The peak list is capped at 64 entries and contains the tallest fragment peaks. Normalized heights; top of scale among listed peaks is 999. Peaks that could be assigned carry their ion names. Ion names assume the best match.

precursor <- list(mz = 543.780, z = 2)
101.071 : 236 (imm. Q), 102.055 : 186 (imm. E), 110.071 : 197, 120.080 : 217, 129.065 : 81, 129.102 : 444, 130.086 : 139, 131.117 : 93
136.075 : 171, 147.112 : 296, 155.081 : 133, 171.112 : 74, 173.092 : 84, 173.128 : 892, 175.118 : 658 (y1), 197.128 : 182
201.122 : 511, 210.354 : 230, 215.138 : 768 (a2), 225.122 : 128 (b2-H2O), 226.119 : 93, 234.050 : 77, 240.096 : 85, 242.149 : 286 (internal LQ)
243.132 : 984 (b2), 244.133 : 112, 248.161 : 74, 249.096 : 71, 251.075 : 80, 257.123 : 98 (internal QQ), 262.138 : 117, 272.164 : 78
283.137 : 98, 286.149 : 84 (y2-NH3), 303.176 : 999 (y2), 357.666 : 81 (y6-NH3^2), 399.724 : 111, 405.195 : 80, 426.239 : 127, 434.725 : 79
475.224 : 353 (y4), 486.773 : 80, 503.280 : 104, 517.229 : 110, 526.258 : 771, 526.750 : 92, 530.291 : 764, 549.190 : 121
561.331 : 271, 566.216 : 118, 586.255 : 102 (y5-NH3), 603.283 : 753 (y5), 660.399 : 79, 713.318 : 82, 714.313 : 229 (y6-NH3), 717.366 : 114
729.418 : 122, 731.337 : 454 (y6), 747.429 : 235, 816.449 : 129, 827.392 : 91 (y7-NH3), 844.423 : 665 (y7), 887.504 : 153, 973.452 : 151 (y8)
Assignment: LELQQGDQR, secure
Modified residues: none; Monoisotopic mass: 1085.5465 Da; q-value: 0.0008; Neutral mass: 1085.545 Da

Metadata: The protease here was trypsin. Acquisition instrument: Q Exactive HF-X.